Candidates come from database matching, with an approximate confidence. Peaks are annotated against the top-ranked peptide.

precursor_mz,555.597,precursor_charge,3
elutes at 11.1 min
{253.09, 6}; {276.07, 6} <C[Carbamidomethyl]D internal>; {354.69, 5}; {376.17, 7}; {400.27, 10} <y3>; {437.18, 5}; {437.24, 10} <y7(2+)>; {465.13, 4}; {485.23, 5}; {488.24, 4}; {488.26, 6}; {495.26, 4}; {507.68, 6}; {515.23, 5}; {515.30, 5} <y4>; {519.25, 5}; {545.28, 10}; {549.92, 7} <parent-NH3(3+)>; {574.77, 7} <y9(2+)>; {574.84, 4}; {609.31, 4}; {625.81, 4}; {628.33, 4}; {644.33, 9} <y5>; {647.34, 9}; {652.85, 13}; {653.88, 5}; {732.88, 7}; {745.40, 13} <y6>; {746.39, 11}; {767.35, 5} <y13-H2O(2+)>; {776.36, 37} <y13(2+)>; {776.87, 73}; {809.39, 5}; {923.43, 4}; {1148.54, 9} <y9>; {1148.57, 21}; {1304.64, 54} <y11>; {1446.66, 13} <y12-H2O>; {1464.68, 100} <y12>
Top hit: LSC[Carbamidomethyl]GVC[Carbamidomethyl]DKTEDKPR
P(correct): 99%
Other contenders: none
Formula: C66H113N21O25S2 | Calculated mass: 1663.7658 Da | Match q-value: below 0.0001

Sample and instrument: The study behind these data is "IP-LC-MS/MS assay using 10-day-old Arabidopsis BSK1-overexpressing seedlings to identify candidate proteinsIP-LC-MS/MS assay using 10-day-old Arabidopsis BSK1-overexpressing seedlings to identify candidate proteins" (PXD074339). In terms of species, the sample is from Arabidopsis thaliana. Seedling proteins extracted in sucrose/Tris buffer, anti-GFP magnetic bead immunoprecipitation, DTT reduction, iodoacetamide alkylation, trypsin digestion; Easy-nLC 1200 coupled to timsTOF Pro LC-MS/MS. Sample conditions: material: seedlings; time: 10 days; extract: anti-GFP immunoprecipitation. Proteins were subjected to digestion with trypsin. Peptides were fragmented with CID and the spectra were recorded on timsTOF Pro.